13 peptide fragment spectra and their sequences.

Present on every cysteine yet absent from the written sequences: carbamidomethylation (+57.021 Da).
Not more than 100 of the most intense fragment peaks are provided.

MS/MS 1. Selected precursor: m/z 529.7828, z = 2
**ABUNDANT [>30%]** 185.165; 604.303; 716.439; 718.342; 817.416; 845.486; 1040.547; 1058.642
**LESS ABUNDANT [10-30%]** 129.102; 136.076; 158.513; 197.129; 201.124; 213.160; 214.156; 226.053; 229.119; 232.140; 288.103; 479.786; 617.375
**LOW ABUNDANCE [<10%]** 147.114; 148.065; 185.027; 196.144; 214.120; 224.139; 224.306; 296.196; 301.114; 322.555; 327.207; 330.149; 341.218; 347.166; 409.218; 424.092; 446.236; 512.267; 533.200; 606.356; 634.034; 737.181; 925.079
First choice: QLVNGTVDGR, probability 99%
Intensity explained: 25% | Bonds covered: 6 of 9 | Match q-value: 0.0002 | Protein's organism: Escherichia coli | Residues whose order the peaks leave open: Q1-L2, G5-T6, G9-R10
What each peak is:
| m/z | ion |
|---|---|
| 232.140 | y2 |
| 347.166 | y3 |
| 446.236 | y4 |
| 604.303 | y6 |
| 718.342 | y7 |
| 817.416 | y8 |
| 341.218 | b3 |
| 224.139 | b2-H2O |
| 214.156 | a2 |

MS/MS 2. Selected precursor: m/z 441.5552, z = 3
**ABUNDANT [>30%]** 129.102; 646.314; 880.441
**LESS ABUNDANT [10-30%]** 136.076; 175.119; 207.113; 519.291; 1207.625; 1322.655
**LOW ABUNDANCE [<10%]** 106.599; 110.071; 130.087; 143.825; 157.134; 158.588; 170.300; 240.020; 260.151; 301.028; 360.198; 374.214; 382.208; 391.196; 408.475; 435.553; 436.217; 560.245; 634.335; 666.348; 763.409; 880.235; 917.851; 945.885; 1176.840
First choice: DGCKVPFKSER, probability 99%
Intensity explained: 25% | Bonds covered: 6 of 10 | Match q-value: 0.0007 | Protein's organism: Escherichia coli | Residues whose order the peaks leave open: G2-V5, S9-E10
What each peak is:
| m/z | ion |
|---|---|
| 175.119 | y1 |
| 391.196 | y3 |
| 519.291 | y4 |
| 260.151 | y4(2+) |
| 666.348 | y5 |
| 763.409 | y6 |
| 382.208 | y6(2+) |
| 1207.625 | y10 |
| 560.245 | b5 |
| 435.553 | parent-H2O(3+) |
| 1322.655 | parent |

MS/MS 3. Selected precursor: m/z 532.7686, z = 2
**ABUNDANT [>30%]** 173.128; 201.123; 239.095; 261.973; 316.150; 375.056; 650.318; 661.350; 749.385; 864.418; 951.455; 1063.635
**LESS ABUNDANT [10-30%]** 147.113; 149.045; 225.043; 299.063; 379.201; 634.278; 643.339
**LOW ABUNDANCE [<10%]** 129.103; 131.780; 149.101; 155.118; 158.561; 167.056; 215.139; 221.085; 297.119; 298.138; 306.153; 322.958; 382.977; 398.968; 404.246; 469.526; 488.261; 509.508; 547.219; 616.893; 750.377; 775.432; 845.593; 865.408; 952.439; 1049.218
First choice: LSDVGVDTMK, probability 99%
Intensity explained: 35% | Bonds covered: 5 of 9 | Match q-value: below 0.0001 | Protein's organism: Escherichia coli | Residues whose order the peaks leave open: L1-S2, G5-D7, T8-M9
What each peak is:
| m/z | ion |
|---|---|
| 147.113 | y1 |
| 379.201 | y3 |
| 650.318 | y6 |
| 749.385 | y7 |
| 864.418 | y8 |
| 201.123 | b2 |
| 316.150 | b3 |
| 129.103 | y1-H2O |
| 298.138 | b3-H2O |
| 173.128 | a2 |

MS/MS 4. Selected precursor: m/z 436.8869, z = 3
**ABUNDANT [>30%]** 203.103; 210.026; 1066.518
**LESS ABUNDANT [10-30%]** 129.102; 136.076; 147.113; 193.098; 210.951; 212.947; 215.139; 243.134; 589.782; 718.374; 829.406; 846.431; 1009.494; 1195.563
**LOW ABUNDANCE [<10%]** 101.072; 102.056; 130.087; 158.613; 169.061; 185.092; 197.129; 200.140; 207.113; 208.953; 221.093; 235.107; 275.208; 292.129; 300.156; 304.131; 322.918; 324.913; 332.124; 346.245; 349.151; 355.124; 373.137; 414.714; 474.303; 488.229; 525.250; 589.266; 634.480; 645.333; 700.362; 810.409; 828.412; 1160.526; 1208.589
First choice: LEGYQEDQAKK, probability 99%
Intensity explained: 58% | Bonds covered: 9 of 10 | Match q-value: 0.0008 | Protein's organism: Escherichia coli | Residues whose order the peaks leave open: E6-D7
What each peak is:
| m/z | ion |
|---|---|
| 147.113 | y1 |
| 275.208 | y2 |
| 346.245 | y3 |
| 474.303 | y4 |
| 718.374 | y6 |
| 846.431 | y7 |
| 1009.494 | y8 |
| 1066.518 | y9 |
| 1195.563 | y10 |
| 243.134 | b2 |
| 300.156 | b3 |
| 129.102 | y1-H2O |
| 130.087 | y1-NH3 |
| 700.362 | y6-H2O |
| 829.406 | y7-NH3 |
| 414.714 | y7-H2O(2+) |
| 525.250 | y9-NH3(2+) |
| 215.139 | a2 |
| 193.098 | internal GY-CO |
| 200.140 | internal AK |
| 221.093 | internal GY |
| 292.129 | internal YQ |
| 349.151 | internal GYQ |
| 355.124 | internal QED-H2O |
| 373.137 | internal QED |
| 101.072 | Q immonium |
| 102.056 | E immonium |
| 136.076 | Y immonium |

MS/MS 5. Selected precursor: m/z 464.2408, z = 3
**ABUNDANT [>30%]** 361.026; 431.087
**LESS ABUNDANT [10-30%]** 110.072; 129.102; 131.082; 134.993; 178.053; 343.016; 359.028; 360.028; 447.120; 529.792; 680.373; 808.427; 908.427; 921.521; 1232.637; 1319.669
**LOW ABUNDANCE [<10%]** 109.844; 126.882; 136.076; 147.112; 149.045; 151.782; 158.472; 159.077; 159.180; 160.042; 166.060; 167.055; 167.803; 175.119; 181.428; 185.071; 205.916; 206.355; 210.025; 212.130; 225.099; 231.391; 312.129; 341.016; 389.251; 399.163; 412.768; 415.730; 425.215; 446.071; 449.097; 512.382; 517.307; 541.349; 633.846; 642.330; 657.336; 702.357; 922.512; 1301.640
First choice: ASSSHIQYQTLR, probability 99%
Intensity explained: 29% | Bonds covered: 9 of 11 | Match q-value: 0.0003 | Protein's organism: Escherichia coli | Residues whose order the peaks leave open: T10-L11
What each peak is:
| m/z | ion |
|---|---|
| 175.119 | y1 |
| 389.251 | y3 |
| 517.307 | y4 |
| 680.373 | y5 |
| 808.427 | y6 |
| 921.521 | y7 |
| 529.792 | y8(2+) |
| 1232.637 | y10 |
| 1319.669 | y11 |
| 159.077 | b2 |
| 131.082 | a2 |
| 312.129 | internal SSH |
| 399.163 | internal SSSH |
| 425.215 | internal SSHI |
| 110.072 | H immonium |
| 136.076 | Y immonium |

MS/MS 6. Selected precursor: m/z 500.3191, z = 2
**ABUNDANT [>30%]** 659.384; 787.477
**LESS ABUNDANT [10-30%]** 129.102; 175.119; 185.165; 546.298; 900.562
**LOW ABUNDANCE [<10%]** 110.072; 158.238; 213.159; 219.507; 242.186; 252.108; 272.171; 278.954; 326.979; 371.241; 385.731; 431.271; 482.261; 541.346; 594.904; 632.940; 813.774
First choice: VIKLDQKR, probability 99%
Intensity explained: 77% | Bonds covered: 6 of 7 | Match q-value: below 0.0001 | Protein's organism: Escherichia coli | Residues whose order the peaks leave open: Q6-K7
What each peak is:
| m/z | ion |
|---|---|
| 175.119 | y1 |
| 431.271 | y3 |
| 546.298 | y4 |
| 659.384 | y5 |
| 787.477 | y6 |
| 900.562 | y7 |
| 213.159 | b2 |
| 385.731 | y6-NH3(2+) |
| 185.165 | a2 |
| 242.186 | internal IK |

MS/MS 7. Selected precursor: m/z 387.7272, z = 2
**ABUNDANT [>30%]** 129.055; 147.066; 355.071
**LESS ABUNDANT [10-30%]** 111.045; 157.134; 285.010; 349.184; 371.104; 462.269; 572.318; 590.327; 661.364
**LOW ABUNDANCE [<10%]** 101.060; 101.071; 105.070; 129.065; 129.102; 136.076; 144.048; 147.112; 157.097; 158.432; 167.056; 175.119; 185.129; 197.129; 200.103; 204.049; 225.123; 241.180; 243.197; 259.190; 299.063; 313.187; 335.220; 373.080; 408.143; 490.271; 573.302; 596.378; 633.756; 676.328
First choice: LAQLSSR, probability 98%
Intensity explained: 32% | Bonds covered: 5 of 6 | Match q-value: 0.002 | Protein's organism: Escherichia coli | Residues whose order the peaks leave open: none
What each peak is:
| m/z | ion |
|---|---|
| 175.119 | y1 |
| 349.184 | y3 |
| 462.269 | y4 |
| 590.327 | y5 |
| 661.364 | y6 |
| 185.129 | b2 |
| 313.187 | b3 |
| 572.318 | y5-H2O |
| 573.302 | y5-NH3 |
| 157.134 | a2 |
| 101.071 | Q immonium |

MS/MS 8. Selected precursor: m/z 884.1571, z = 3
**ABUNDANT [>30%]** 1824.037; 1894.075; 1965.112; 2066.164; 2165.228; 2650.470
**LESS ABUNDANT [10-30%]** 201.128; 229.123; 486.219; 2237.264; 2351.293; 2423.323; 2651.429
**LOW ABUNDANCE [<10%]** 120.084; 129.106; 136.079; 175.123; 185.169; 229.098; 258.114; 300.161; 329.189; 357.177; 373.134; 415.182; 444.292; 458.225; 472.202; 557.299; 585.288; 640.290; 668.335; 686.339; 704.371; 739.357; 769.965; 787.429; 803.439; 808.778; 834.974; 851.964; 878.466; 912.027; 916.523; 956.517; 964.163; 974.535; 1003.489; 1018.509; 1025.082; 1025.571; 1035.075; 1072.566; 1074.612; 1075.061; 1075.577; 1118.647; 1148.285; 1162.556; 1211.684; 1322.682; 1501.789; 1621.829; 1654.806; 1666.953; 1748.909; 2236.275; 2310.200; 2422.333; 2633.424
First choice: DIADAVTAAGVEVAKSEVRLPNGVLR, probability 90%
Intensity explained: 63% | Bonds covered: 10 of 25 | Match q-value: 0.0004 | Protein's organism: Escherichia coli | Residues whose order the peaks leave open: D1-I2, G10-V11, E12-N22, G23-R26
What each peak is:
| m/z | ion |
|---|---|
| 444.292 | y4 |
| 1666.953 | y15 |
| 912.027 | y17(2+) |
| 1894.075 | y18 |
| 1965.112 | y19 |
| 2066.164 | y20 |
| 2165.228 | y21 |
| 2236.275 | y22 |
| 1118.647 | y22(2+) |
| 2351.293 | y23 |
| 2422.333 | y24 |
| 1211.684 | y24(2+) |
| 300.161 | b3 |
| 415.182 | b4 |
| 486.219 | b5 |
| 585.288 | b6 |
| 686.339 | b7 |
| 974.535 | y19-NH3(2+) |
| 1025.082 | y20-NH3(2+) |
| 1074.612 | y21-NH3(2+) |
| 668.335 | b7-H2O |
| 739.357 | b8-H2O |
| 458.225 | a5 |
| 878.466 | parent-NH3(3+) |
| 357.177 | internal ADAV |
| 2423.323 | y24 iso1 |

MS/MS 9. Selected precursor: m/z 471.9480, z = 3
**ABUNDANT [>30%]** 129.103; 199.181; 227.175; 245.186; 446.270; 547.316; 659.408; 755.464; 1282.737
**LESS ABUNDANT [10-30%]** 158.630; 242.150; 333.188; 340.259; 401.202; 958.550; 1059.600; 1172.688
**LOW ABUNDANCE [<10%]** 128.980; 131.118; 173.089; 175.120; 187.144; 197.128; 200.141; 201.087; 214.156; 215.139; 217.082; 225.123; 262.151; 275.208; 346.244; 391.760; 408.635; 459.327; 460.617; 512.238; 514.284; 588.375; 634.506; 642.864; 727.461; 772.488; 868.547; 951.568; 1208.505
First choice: IQLTDAIAELAKK, probability 99%
Intensity explained: 39% | Bonds covered: 9 of 12 | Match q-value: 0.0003 | Protein's organism: Escherichia coli | Residues whose order the peaks leave open: I1-Q2, D5-A6
What each peak is:
| m/z | ion |
|---|---|
| 275.208 | y2 |
| 346.244 | y3 |
| 459.327 | y4 |
| 588.375 | y5 |
| 659.408 | y6 |
| 772.488 | y7 |
| 958.550 | y9 |
| 1059.600 | y10 |
| 1172.688 | y11 |
| 242.150 | b2 |
| 129.103 | y1-H2O |
| 755.464 | y7-NH3 |
| 1282.737 | y12-H2O |
| 225.123 | b2-NH3 |
| 214.156 | a2 |
| 401.202 | internal LTDA |

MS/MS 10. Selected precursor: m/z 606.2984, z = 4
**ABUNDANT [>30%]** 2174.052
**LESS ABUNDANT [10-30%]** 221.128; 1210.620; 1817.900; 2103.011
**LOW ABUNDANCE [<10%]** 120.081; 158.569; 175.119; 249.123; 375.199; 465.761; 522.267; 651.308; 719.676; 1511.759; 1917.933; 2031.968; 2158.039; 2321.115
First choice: TFAANTIRDNGTDDQTRADIAR, probability 90%
Intensity explained: 78% | Bonds covered: 7 of 21 | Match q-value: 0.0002 | Protein's organism: Escherichia coli | Residues whose order the peaks leave open: T6-D14, Q15-A21
What each peak is:
| m/z | ion |
|---|---|
| 175.119 | y1 |
| 465.761 | y8(2+) |
| 1917.933 | y17 |
| 2031.968 | y18 |
| 2103.011 | y19 |
| 2174.052 | y20 |
| 2321.115 | y21 |
| 249.123 | b2 |
| 651.308 | y12-NH3(2+) |
| 221.128 | a2 |
| 120.081 | F immonium |

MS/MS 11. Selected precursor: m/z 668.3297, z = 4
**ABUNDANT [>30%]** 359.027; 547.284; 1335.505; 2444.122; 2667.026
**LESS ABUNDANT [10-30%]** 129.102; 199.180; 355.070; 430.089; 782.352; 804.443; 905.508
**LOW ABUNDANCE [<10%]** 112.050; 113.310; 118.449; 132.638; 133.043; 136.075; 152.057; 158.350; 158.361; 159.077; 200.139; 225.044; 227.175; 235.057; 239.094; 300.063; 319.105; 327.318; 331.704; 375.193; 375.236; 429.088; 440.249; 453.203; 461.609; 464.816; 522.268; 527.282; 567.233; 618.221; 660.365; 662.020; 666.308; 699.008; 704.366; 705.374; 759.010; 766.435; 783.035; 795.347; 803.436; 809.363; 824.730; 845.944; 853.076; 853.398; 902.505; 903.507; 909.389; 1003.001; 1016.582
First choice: IIVATDHEDVARAVEAAGGEVCMTR, probability 90%
Intensity explained: 37% | Bonds covered: 9 of 24 | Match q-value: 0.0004 | Protein's organism: Escherichia coli | Residues whose order the peaks leave open: A4-V10, A11-A16, C22-R25
What each peak is:
| m/z | ion |
|---|---|
| 567.233 | y4 |
| 666.308 | y5 |
| 795.347 | y6 |
| 909.389 | y8 |
| 782.352 | y22(3+) |
| 2444.122 | y23 |
| 853.076 | y24(3+) |
| 227.175 | b2 |
| 547.284 | b10(2+) |
| 845.944 | b16(2+) |
| 1003.001 | b20(2+) |
| 199.180 | a2 |
| 133.043 | C(cam) immonium |

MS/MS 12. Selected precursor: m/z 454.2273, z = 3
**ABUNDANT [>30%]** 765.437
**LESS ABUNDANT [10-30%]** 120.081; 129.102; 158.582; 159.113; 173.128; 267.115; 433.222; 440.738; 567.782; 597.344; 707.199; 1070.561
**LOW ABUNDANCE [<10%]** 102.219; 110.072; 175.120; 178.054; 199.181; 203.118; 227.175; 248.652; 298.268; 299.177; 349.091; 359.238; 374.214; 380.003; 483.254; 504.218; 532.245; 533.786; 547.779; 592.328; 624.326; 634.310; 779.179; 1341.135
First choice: M(+15.99)FSVDPATHLAR, probability 99%
Intensity explained: 48% | Bonds covered: 7 of 11 | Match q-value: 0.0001 | Protein's organism: Escherichia coli | Residues whose order the peaks leave open: M1-F2, S3-V4, P6-A7, L10-A11
What each peak is:
| m/z | ion |
|---|---|
| 175.120 | y1 |
| 359.238 | y3 |
| 248.652 | y4(2+) |
| 597.344 | y5 |
| 299.177 | y5(2+) |
| 765.437 | y7 |
| 440.738 | y8(2+) |
| 533.786 | y10(2+) |
| 374.214 | y7-H2O(2+) |
| 267.115 | a2 |
| 110.072 | H immonium |
| 120.081 | F immonium |

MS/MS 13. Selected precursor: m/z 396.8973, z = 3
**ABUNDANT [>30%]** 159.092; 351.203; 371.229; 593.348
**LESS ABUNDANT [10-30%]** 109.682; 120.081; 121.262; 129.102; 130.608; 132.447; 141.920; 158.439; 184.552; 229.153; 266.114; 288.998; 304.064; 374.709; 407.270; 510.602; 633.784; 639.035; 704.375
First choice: KEIPQWFIK, probability 90%
Intensity explained: 49% | Bonds covered: 3 of 8 | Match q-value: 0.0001 | Protein's organism: Escherichia coli | Residues whose order the peaks leave open: K1-I3, P4-Q5, F7-K9
What each peak is:
| m/z | ion |
|---|---|
| 407.270 | y3 |
| 593.348 | y4 |
| 371.229 | b3 |
| 129.102 | y1-H2O |
| 704.375 | y5-NH3 |
| 120.081 | F immonium |
| 159.092 | W immonium |

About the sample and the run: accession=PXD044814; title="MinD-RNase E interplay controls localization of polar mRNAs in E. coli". The material is from Escherichia coli. The peptides result from digestion with trypsin. Data were collected on Q Exactive Plus. Multiply charged fragments may be listed at their singly charged m/z, since the data were charge-deconvoluted.